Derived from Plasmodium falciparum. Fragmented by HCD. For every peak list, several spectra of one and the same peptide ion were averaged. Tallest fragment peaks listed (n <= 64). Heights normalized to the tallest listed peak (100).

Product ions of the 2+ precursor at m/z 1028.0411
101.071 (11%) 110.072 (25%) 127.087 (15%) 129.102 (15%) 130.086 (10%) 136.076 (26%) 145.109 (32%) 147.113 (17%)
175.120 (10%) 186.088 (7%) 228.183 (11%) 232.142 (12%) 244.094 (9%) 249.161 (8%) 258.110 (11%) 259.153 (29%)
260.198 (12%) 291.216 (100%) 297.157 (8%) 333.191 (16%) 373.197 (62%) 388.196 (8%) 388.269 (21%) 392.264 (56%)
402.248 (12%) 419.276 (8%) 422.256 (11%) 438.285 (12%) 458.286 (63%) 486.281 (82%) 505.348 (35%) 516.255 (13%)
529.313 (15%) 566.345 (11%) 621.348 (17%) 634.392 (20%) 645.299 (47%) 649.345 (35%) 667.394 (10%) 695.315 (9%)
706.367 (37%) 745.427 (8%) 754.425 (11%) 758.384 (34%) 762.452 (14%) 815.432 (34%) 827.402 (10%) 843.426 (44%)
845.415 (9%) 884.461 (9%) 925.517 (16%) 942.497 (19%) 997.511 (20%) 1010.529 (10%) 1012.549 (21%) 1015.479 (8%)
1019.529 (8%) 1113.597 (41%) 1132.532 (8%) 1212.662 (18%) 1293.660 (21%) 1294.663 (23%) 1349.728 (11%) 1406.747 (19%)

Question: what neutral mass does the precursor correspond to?
2054.068 Da, the result of (m/z minus 1.00728) times 2.

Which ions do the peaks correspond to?
y(1) +K[iTRAQ4plex]	291.216
y(2) +T	392.264
y(3) +L	505.348
y(4) +E	634.392
y(5) +Q	762.452
y(6) +Y	925.517
y(7) +S	1012.549
y(8) +T	1113.597
y(9) +V	1212.662
y(10) +H	1349.728
y(11) +G	1406.747
b(1) +[iTRAQ4plex]-N	259.153
b(2) +N	373.197
b(3) +L	486.281
b(4) +Y	649.345
b(5) +G	706.367
b(6) +H	843.426
b(7) +V	942.497
y(5)-NH3	745.427
a(3)	458.286
a(4)	621.348
a(6)	815.432
precursor-NH3 2+	1019.529
int QE	258.110
Imm-Q	101.071
Imm-H	110.072
Imm-Y	136.076
cleaved tag	145.109

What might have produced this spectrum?
[iTRAQ4plex]-NNLYGHVTSYQELTK[iTRAQ4plex] (99%)

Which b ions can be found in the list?
b1, b2, b3, b4, b5, b6 and b7.

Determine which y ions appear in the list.
y1, y2, y3, y4, y5, y6, y7, y8, y9, y10 and y11.